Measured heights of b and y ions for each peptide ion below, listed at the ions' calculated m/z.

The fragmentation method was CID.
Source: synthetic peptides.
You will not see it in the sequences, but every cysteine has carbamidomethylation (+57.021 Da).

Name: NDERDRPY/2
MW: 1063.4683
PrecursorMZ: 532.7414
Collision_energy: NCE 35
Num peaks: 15
230.08 4 b2
279.13 100 y2
353.69 3 y5++
359.12 3 b3
393.68 7 b6++
418.21 32 y6++
435.24 4 y3
442.20 7 b7++
475.72 21 y7++
515.22 30 b4
550.26 3 y4
630.25 1 b5
706.36 5 y5
786.35 92 b6
835.41 7 y6

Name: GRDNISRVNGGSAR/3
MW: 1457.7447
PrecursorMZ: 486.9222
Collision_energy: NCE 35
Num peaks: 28
175.12 12 y1
214.13 7 b2
246.16 3 y2
322.16 4 b6++
329.16 22 b3
330.67 4 y7++
333.19 2 y3
390.21 9 y4
400.21 29 b7++
408.73 12 y8++
443.20 19 b4
447.23 34 y5
449.75 9 b8++
452.24 45 y9++
506.77 8 b9++
508.78 22 y10++
535.28 7 b10++
556.28 24 b5
561.27 36 y6
563.79 10 b11++
565.80 99 y11++
607.31 40 b12++
623.32 100 y12++
642.82 37 b13++
643.32 42 b6
660.34 30 y7
701.37 2 y13++
799.42 4 b7

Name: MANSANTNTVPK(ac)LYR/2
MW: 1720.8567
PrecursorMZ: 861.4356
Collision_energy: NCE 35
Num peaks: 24
338.18 4 y2
404.16 1 b4
451.27 3 y3
475.20 2 b5
589.24 2 b6
621.37 2 y4
690.29 2 b7
703.38 1 y12++
718.42 100 y5
760.40 5 y13++
804.33 3 b8
817.49 11 y6
905.38 2 b9
918.54 10 y7
1004.45 16 b10
1032.58 9 y8
1101.50 1 b11
1133.63 8 y9
1247.67 12 y10
1271.60 2 b12
1318.71 3 y11
1384.69 2 b13
1405.74 1 y12
1547.75 2 b14

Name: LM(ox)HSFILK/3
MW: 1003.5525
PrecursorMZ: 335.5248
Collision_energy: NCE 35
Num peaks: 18
130.60 10 y2++
147.11 13 y1
187.14 3 y3++
199.60 8 b3++
243.11 5 b4++
260.20 21 y2
261.13 5 b2
304.19 12 y5++
316.65 11 b5++
373.28 63 y3
398.19 15 b3
429.73 7 b7++
446.24 100 y7++
485.22 4 b4
520.35 8 y4
607.38 4 y5
632.29 7 b5
745.37 4 b6